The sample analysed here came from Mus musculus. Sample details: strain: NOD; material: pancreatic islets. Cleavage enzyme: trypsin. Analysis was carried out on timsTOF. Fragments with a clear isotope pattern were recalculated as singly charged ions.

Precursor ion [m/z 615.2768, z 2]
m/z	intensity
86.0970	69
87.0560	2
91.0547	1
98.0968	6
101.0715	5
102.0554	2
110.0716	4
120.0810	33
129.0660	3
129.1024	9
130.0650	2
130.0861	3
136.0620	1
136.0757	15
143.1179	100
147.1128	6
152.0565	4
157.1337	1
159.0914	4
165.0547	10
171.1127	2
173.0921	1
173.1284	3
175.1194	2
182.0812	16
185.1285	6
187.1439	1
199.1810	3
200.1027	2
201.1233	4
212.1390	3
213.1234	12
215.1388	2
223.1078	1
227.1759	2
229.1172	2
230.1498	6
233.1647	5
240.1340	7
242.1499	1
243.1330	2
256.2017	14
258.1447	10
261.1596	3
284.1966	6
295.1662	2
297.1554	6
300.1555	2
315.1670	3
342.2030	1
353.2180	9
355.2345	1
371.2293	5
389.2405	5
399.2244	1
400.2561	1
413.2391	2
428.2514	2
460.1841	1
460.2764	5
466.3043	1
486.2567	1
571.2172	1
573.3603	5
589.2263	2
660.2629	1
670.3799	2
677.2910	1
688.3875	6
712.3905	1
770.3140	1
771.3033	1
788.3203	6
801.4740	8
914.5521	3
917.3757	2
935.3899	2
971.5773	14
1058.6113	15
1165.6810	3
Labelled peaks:
182.08 y1+ +Y
295.17 y2+ +I
460.18 b4+
589.23 b5+ +E
660.26 b6+ +A
788.32 b7+ +Q
935.39 b8+ +F
571.22 b5-H2O+
770.31 b7-H2O+
917.38 b8-H2O+
86.10 imm(L/I)
101.07 imm(Q)
102.06 imm(E)
120.08 imm(F)
136.08 imm(Y)
159.09 imm(W)
Best hit: WGTDEAQFIY [highly likely, 90%]
Modified residues: none; Explained intensity: 31%; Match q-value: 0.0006